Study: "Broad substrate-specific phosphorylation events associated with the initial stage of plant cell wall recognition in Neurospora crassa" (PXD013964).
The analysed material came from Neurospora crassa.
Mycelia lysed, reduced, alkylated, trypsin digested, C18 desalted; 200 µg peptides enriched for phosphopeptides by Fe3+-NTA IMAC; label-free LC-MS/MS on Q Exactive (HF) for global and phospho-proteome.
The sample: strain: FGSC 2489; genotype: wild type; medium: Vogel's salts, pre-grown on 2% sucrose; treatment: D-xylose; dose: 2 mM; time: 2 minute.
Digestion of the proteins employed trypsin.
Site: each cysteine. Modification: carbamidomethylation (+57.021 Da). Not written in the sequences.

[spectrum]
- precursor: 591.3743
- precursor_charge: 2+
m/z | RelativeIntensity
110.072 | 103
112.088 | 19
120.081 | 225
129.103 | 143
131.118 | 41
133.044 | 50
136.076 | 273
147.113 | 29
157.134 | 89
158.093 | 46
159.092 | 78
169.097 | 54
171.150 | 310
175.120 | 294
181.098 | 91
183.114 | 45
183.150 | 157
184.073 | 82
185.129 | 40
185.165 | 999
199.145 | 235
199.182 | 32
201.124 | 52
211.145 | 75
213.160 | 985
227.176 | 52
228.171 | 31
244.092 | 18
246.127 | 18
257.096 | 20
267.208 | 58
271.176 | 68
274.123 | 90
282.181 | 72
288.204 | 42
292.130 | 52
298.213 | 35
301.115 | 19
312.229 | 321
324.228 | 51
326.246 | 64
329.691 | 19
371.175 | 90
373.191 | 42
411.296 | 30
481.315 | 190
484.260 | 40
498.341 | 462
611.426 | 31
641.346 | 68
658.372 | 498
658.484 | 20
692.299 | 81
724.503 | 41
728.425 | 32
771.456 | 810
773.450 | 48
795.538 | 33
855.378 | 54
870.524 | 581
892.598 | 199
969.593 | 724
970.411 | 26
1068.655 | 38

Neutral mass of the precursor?
1180.734 Da, calculated as (m/z − 1.00728) × 2.

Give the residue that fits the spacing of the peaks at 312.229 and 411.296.
The observed gap, 99.067, agrees with the residue mass of valine (V), 99.068.

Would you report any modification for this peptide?
No, none.

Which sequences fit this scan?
{"LVVVLCPILR": 0.99}

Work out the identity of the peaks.
ion	m/z
a2	185.165
b2	213.160
y6	771.456
y8	969.593
y7	870.524
y5	658.372
y4	498.341
b3	312.229
VV-CO internal	171.150
y1	175.120
VV internal	199.145
y4-NH3	481.315
PI-CO internal	183.150
LC internal	274.123
LCP internal	371.175
PI internal	211.145
y5-NH3	641.346
y2-NH3	271.176
IL internal	227.176
PIL internal	324.228
C(cam) immonium	133.044
y1-NH3	158.093
y2	288.204
VLC internal	373.191
LCPI internal	484.260
y9	1068.655
VVV internal	298.213
IL-CO internal	199.182
b4	411.296
R-NH3 immonium	112.088
y5²⁺	329.691
LC-CO internal	246.127

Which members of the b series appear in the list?
b2, b3 and b4.

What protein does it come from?
PaxU protein (NCU09695, Q1K6J7), residues 87 to 96.